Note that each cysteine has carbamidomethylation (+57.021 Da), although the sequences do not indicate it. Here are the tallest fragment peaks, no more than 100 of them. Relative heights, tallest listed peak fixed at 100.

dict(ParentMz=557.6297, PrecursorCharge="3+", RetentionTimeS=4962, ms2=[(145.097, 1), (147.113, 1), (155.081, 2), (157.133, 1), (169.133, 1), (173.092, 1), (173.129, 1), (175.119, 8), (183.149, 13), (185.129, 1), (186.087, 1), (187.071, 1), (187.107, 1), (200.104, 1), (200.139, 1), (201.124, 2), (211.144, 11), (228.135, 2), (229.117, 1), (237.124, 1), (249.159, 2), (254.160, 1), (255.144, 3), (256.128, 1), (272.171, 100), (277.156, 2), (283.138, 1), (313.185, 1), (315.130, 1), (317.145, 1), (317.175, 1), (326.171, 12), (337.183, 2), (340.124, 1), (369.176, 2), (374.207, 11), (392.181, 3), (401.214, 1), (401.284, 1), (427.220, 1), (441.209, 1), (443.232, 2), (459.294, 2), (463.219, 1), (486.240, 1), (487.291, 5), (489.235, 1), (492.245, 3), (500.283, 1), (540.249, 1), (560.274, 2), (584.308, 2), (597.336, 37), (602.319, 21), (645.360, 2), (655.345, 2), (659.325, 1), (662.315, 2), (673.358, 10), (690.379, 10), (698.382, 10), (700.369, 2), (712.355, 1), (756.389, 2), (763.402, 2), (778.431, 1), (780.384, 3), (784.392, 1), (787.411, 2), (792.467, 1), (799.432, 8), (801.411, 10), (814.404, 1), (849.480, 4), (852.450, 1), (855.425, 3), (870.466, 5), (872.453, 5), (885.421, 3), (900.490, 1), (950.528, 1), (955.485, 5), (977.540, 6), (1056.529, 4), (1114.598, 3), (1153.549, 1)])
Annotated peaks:
175.12 y1 +R
272.17 y2 +P
500.28 y4 +LD
597.34 y5 +P
698.38 y6 +T
799.43 y7 +T
870.47 y8 +A
787.41 y14++
211.14 b2 +PL
374.21 b3 +Y
487.29 b4 +L
602.32 b5 +D
673.36 b6 +A
801.41 b7 +Q
872.45 b8 +A
254.16 y2-H2O
255.14 y2-NH3
852.45 y8-H2O
427.22 y8-NH3++
584.31 b5-H2O
655.35 b6-H2O
784.39 b7-NH3
855.43 b8-NH3
955.49 b9-H2O
1056.53 b10-H2O
183.15 a2
459.29 a4
645.36 a6
145.10 internal AT-CO
155.08 internal AT-H2O
173.09 internal AT
187.07 internal DA
200.10 internal AQ
201.12 internal LD-CO
229.12 internal LD
249.16 internal LY-CO
277.16 internal LY
315.13 internal DAQ
326.17 internal PLD
392.18 internal YLD
463.22 internal YLDA
Peptide call: PLYLDAQATTPLDPR
How sure: almost certain
Competing matches: none close
Modifications: none | Formula: C75H119N19O24 | Monoisotopic mass: 1669.8675 Da | Precursor mass error: -0.2 ppm | Bonds covered: 13 of 14 | Measured neutral mass: 1669.867 Da | Order taken from the database: L12-D13

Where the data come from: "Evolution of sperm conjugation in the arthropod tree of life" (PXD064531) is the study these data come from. Recorded for this sample: organism: Cuerna striata; material: spermatostyles (pooled from several males); extract: SDS-PAGE gel slice, in-gel tryptic digest; fraction: gel slice 3. Protease used: trypsin. Measurements were performed with Orbitrap Fusion Lumos as the instrument.